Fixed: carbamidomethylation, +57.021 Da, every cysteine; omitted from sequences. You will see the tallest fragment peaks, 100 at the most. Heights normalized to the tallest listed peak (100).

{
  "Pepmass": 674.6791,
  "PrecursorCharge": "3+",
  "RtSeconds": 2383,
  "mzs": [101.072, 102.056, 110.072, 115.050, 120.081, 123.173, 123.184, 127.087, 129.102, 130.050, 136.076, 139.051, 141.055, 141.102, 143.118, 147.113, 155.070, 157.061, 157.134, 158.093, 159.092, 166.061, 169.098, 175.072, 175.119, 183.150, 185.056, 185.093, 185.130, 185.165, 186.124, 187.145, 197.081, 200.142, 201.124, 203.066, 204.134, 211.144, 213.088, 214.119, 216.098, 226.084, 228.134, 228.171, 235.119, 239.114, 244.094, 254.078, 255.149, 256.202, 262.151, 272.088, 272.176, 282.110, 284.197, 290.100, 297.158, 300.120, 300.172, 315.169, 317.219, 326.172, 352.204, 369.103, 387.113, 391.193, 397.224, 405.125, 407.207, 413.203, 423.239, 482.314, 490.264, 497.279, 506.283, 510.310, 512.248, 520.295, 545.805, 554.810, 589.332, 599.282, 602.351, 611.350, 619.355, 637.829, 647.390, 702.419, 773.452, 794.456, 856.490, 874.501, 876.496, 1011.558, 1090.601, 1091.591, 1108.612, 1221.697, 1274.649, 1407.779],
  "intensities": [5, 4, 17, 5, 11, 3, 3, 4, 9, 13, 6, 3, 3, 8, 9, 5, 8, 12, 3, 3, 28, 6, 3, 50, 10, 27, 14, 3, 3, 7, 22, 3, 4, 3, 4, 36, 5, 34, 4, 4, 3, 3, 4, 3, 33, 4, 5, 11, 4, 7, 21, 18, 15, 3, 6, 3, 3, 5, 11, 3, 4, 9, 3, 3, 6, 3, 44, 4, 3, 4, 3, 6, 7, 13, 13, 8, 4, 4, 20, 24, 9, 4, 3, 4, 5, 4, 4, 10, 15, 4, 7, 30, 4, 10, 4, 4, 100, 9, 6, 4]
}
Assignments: 175.12 (y1 +R), 262.15 (y2 +S), 391.19 (y3 +E), 490.26 (y4 +V), 589.33 (y5 +V), 702.42 (y6 +L), 773.45 (y7 +A), 874.50 (y8 +T), 1011.56 (y9 +H), 506.28 (y9++), 1108.61 (y10 +P), 554.81 (y10++), 1221.70 (y11 +I), 611.35 (y11++), 1407.78 (y12 +W), 203.07 (b2 +DS), 290.10 (b3 +S), 405.13 (b4 +D), 158.09 (y1-NH3), 856.49 (y8-H2O), 497.28 (y9-H2O++), 1090.60 (y10-H2O), 1091.59 (y10-NH3), 545.81 (y10-H2O++), 602.35 (y11-H2O++), 185.06 (b2-H2O), 272.09 (b3-H2O), 387.11 (b4-H2O), 175.07 (a2), 157.13 (internal AL-CO), 183.15 (internal PL-CO), 185.09 (internal DP-CO), 185.13 (internal AL), 211.14 (internal PL), 213.09 (internal DP), 235.12 (internal PH), 239.11 (internal HT), 272.18 (internal LW-CO), 282.11 (internal SDP-H2O), 284.20 (internal ALV), 300.12 (internal SDP), 300.17 (internal LW), 326.17 (internal DPL), 397.22 (internal PLW), 407.21 (internal PHTA), 413.20 (internal SDPL), 510.31 (internal PLWI), 512.25 (internal DPLW), 619.36 (internal PHTALV), 102.06 (Imm-E), 110.07 (Imm-H), 159.09 (Imm-W)
Putative IDs: {"DSSDPLWIPHTALVVESR": "very strong, 99%"}
Modifications: none | Formula: C90H140N24O29 | Error: -3.1 ppm | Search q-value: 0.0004

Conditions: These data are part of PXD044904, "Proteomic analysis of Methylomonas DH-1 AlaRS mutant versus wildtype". Sample species: Methylomonas sp. Recorded for this sample: strain: DH-1; material: cells; medium: nitrate mineral salts medium with 20% methane. The enzyme used for digestion was trypsin. Instrument: Q Exactive Plus, HCD.